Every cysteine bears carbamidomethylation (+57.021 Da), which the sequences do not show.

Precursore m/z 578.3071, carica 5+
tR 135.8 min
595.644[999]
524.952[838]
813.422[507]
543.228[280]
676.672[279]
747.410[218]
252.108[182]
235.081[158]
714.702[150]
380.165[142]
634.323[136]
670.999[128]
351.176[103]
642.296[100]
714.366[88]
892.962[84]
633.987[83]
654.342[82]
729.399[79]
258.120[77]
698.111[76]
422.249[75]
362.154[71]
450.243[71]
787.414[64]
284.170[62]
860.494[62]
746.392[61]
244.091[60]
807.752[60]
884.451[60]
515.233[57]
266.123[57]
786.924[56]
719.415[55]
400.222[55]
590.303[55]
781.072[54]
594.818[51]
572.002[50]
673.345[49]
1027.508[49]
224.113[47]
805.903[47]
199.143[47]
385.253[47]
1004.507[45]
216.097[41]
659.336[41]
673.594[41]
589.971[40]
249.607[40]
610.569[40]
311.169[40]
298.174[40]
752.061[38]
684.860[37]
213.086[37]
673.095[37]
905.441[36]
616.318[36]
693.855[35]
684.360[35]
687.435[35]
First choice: VVNHPSLIQDPDVREFLEREELPR (99%)
Elemental formula: C127H203N37O40; Precursor error: +0.1 ppm; Matched intensity: 70%; Backbone bonds with an ion: 14 of 23; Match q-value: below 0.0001; Neutral mass: 2886.499 Da
Assigned peaks:
595.644[999] = y14+++
524.952[838] = y12+++
813.422[507] = y20+++
543.228[280] = ?
676.672[279] = y16+++
747.410[218] = b7
252.108[182] = int. NH
235.081[158] = ?
714.702[150] = y17+++ isotope
380.165[142] = ?
634.323[136] = b6
670.999[128] = ?
351.176[103] = int. VNH
642.296[100] = ?
714.366[88] = y17+++
892.962[84] = y14++
633.987[83] = y15+++
654.342[82] = int. PSLIQD
729.399[79] = b7-H2O
258.120[77] = ?
698.111[76] = ?
422.249[75] = a4
362.154[71] = ?
450.243[71] = b4
787.414[64] = ?
284.170[62] = ?
860.494[62] = b8
746.392[61] = ?
244.091[60] = int. QD
807.752[60] = ?
884.451[60] = y14-NH3++
515.233[57] = ?
266.123[57] = ?
786.924[56] = y12++
719.415[55] = a7
400.222[55] = y6++
590.303[55] = ?
781.072[54] = y19+++
594.818[51] = y9++
572.002[50] = ?
673.345[49] = ?
1027.508[49] = ?
224.113[47] = int. NH-CO
805.903[47] = ?
199.143[47] = b2
385.253[47] = y3
1004.507[45] = ?
216.097[41] = int. QD-CO
659.336[41] = y10++
673.594[41] = ?
589.971[40] = ?
249.607[40] = ?
610.569[40] = ?
311.169[40] = ?
298.174[40] = int. PSL
752.061[38] = y18+++
684.860[37] = ?
213.086[37] = int. DP
673.095[37] = ?
905.441[36] = ?
616.318[36] = b16+++
693.855[35] = ?
684.360[35] = ?
687.435[35] = ?

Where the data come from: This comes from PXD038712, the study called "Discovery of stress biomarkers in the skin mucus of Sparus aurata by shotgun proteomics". This one is from Sparus aurata. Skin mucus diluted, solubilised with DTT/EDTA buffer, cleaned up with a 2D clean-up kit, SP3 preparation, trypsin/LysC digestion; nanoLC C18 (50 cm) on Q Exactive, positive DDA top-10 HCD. Sample conditions: material: skin mucus; treatment: hypoxia. Cleavage enzyme: trypsin. Acquired on Q Exactive.